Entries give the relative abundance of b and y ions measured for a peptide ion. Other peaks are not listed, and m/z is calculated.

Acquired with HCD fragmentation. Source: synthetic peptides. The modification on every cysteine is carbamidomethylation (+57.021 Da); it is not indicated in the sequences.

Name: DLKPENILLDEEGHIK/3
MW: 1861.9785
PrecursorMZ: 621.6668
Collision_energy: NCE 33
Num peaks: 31
147.113 6 y1+
229.118 13 b2+
260.197 6 y2+
349.179 7 b6++
357.213 4 b3+
397.256 9 y3+
405.721 3 b7++
414.198 4 y7++
454.277 19 y4+
462.263 1 b8++
470.740 5 y8++
527.282 2 y9++
583.309 27 b5+
583.320 27 y5+
697.352 77 b6+
712.362 28 y6+
753.894 4 y13++
810.436 75 b7+
817.941 3 y14++
827.389 88 y7+
923.520 18 b8+
940.473 100 y8+
1053.557 25 y9+
1151.631 1 b10+
1166.642 1 y10+
1280.673 2 b11+
1280.684 2 y11+
1409.716 1 b12+
1409.727 1 y12+
1466.737 1 b13+
1506.780 1 y13+

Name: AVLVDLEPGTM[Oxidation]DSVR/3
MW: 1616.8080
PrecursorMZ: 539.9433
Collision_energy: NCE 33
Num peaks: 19
171.113 52 b2+
175.119 21 y1+
274.187 5 y2+
284.197 33 b3+
361.219 27 y3+
362.668 4 y6++
383.265 6 b4+
439.705 100 y8++
476.246 22 y4+
498.292 11 b5+
611.376 4 b6+
623.282 20 y5+
724.329 11 y6+
740.419 2 b7+
781.351 33 y7+
878.404 77 y8+
1007.446 6 y9+
1120.530 3 y10+
1235.557 5 y11+

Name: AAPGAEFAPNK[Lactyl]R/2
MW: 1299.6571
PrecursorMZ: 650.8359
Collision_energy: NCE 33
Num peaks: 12
143.081 5 b2+
175.119 100 y1+
240.134 7 b3+
297.156 7 b4+
579.799 12 y10++
586.331 23 y4+
615.317 4 y11++
657.368 13 y5+
804.436 15 y6+
933.479 8 y7+
1004.516 9 y8+
1061.537 10 y9+

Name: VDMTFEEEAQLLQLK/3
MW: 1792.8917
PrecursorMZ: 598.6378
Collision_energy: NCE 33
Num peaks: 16
147.113 43 y1+
215.103 39 b2+
260.197 37 y2+
346.143 18 b3+
388.255 35 y3+
447.191 11 b4+
501.340 84 y4+
594.259 8 b5+
614.424 100 y5+
723.302 12 b6+
742.482 54 y6+
813.519 46 y7+
942.562 25 y8+
981.387 13 b8+
1071.604 16 y9+
1200.647 11 y10+

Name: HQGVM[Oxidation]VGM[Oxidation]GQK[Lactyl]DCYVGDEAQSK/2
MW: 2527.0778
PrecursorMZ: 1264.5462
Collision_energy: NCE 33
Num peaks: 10
147.113 18 y1+
234.145 61 y2+
266.125 17 b2+
362.203 26 y3+
433.241 54 y4+
562.283 38 y5+
677.310 19 y6+
734.332 100 y7+
833.400 49 y8+
996.463 14 y9+

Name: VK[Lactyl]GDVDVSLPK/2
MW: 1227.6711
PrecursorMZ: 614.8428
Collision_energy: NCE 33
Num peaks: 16
147.113 22 y1+
244.166 100 y2+
300.192 32 b2+
357.213 5 b3+
357.250 8 y3+
444.282 11 y4+
472.240 8 b4+
493.264 5 b9++
543.350 12 y5+
658.377 6 y6+
686.336 11 b6+
757.445 4 y7+
785.404 39 b7+
872.472 4 y8+
929.494 42 y9+
985.520 9 b9+

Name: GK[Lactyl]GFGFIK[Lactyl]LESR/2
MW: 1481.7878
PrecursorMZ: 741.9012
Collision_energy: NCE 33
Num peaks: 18
175.119 11 y1+
258.145 30 b2+
262.151 19 y2+
315.166 31 b3+
391.194 12 y3+
409.243 1 y6++
462.235 2 b4+
482.777 1 y7++
504.278 16 y4+
519.256 2 b5+
666.325 1 b6+
704.394 34 y5+
779.409 1 b7+
817.478 29 y6+
964.546 18 y7+
1021.568 71 y8+
1168.636 23 y9+
1225.658 100 y10+

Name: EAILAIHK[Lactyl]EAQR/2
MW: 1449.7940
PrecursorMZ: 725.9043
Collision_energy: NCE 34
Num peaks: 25
175.119 12 y1+
201.087 43 b2+
303.178 4 y2+
314.171 44 b3+
374.215 13 y3+
420.720 28 y6++
427.255 11 b4+
477.262 10 y7++
498.292 18 b5+
503.257 15 y4+
512.780 16 y8++
569.322 25 y9++
611.376 2 b6+
625.864 9 y10++
661.383 3 y11++
703.373 37 y5+
748.435 3 b7+
840.432 100 y6+
948.551 3 b8+
953.516 61 y7+
1024.553 78 y8+
1077.594 3 b9+
1137.637 45 y9+
1148.631 2 b10+
1250.722 6 y10+

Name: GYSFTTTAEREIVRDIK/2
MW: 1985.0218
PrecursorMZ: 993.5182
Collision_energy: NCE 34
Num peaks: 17
147.113 25 y1+
221.092 18 b2+
260.197 21 y2+
308.124 34 b3+
375.224 9 y3+
514.814 21 y8++
531.325 10 y4+
743.477 14 y6+
806.410 22 b14++
839.960 7 y14++
863.923 100 b15++
872.520 9 y7+
920.465 22 b16++
1028.621 10 y8+
1114.516 9 b10+
1243.559 16 b11+
1356.643 8 b12+

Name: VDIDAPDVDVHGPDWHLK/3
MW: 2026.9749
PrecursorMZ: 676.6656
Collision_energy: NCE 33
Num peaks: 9
147.113 100 y1+
215.103 26 b2+
260.197 19 y2+
397.256 31 y3+
757.873 19 y13++
852.436 25 y7+
989.495 19 y8+
1088.564 24 y9+
1203.591 14 y10+

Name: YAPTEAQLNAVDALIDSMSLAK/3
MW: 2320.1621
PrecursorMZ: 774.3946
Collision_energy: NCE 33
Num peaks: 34
147.113 8 y1+
218.150 16 y2+
235.108 19 b2+
331.234 11 y3+
332.160 2 b3+
376.186 1 y7++
418.266 23 y4+
432.728 1 y8++
433.208 3 b4+
489.270 1 y9++
549.307 11 y5+
562.251 11 b5+
633.288 13 b6+
636.339 38 y6+
751.365 91 y7+
761.346 21 b7+
864.450 100 y8+
874.430 15 b8+
880.467 1 y17++
977.534 33 y9+
988.473 10 b9+
995.512 1 y19++
1044.038 1 y20++
1048.571 20 y10+
1059.510 24 b10+
1158.579 4 b11+
1163.598 59 y11+
1262.666 12 y12+
1273.606 7 b12+
1333.703 4 y13+
1344.643 8 b13+
1447.746 5 y14+
1457.727 1 b14+
1560.830 1 y15+